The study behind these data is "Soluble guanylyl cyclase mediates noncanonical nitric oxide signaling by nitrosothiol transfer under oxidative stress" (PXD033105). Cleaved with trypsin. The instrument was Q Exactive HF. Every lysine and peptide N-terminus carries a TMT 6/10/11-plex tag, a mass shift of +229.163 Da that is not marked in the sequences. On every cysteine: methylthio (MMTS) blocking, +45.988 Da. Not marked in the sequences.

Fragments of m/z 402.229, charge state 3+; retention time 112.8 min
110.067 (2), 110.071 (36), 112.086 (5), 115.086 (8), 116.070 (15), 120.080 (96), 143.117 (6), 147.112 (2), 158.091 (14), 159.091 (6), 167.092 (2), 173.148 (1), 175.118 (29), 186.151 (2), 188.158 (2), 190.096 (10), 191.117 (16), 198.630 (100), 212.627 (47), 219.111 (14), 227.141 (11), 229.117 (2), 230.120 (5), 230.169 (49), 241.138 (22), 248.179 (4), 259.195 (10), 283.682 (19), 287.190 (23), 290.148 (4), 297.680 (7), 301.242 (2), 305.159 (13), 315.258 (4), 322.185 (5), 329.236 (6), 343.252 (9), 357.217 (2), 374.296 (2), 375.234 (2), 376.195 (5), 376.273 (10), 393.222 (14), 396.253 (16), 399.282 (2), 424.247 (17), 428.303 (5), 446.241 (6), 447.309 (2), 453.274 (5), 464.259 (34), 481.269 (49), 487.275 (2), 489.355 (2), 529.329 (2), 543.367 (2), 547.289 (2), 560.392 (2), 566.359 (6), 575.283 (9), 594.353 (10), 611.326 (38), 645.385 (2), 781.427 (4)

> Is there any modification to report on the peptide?
No, none to report.

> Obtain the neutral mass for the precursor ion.
With 1.00728 as the proton mass, (m/z − 1.00728) × 3 = 1203.665 Da.

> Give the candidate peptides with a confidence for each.
GHGLFAAFR [99%]

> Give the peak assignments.
175.118 y1, 322.185 y2, 393.222 y3, 464.259 y4, 611.326 y5, 781.427 y7, 287.190 b1, 424.247 b2, 212.627 b2^2, 481.269 b3, 241.138 b3^2, 594.353 b4, 297.680 b4^2, 158.091 y1-17, 305.159 y2-17, 376.195 y3-17, 259.195 a1, 396.253 a2, 453.274 a3, 566.359 a4, 191.117 int(FA-28), 219.111 int(FA), 290.148 int(FAA), 110.071 imm(H), 112.086 imm(R-17), 120.080 imm(F), 230.169 intact tag